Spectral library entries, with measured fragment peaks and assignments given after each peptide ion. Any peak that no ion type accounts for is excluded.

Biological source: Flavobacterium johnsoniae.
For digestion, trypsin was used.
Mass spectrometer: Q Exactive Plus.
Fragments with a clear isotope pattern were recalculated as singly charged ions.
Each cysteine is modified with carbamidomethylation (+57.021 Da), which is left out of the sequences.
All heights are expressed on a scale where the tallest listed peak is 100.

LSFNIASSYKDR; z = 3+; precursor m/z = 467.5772
120.081 (67%)[imm. F]  136.076 (37%)[imm. Y]  173.129 (41%)[a2]  175.119 (26%)[y1]  201.123 (18%)[b2]
413.707 (21%)[y7^2]  527.271 (10%)[y9^2]  600.801 (14%)[y10^2]  755.367 (39%)[y6]  826.402 (100%)[y7]
939.478 (31%)[y8]
Estimated confidence: 99%

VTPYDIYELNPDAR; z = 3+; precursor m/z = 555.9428
136.076 (81%)[imm. Y]  173.128 (41%)[a2]  175.119 (17%)[y1]  201.123 (29%)[b2]  228.136 (10%)[internal LN]
229.622 (33%)[y4^2]  246.156 (100%)[y2]  293.112 (8%)[internal YE]  376.151 (94%)[internal PYD]  458.237 (88%)[y4]
461.239 (24%)[b4]  489.235 (34%)[y8^2]  572.279 (44%)[y5]  685.361 (32%)[y6]  689.345 (26%)[b6]
781.340 (15%)[internal PYDIYE]  797.381 (14%)[y7-NH3]  814.400 (17%)[y7]  977.465 (21%)[y8]  1205.577 (10%)[y10]
Estimated confidence: 99%

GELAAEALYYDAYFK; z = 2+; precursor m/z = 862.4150
120.080 (19%)[imm. F]  130.085 (10%)[y1-NH3]  136.075 (30%)[imm. Y]  147.112 (22%)[y1]  159.076 (18%)[a2]
185.128 (26%)[internal LA]  187.071 (70%)[b2]  201.086 (9%)[internal AE]  272.124 (15%)[internal AAE]  294.182 (34%)[y2]
300.156 (83%)[b3]  343.161 (15%)[internal AAEA]  350.134 (16%)[internal YDA]  371.191 (25%)[b4]  442.160 (15%)[internal YYD]
457.246 (22%)[y3]  528.283 (35%)[y4]  643.310 (26%)[y5]  806.370 (32%)[y6]  969.438 (69%)[y7]
1082.521 (78%)[y8]  1153.558 (100%)[y9]  1282.598 (48%)[y10]  1353.639 (70%)[y11]  1424.687 (26%)[y12]
Estimated confidence: 99%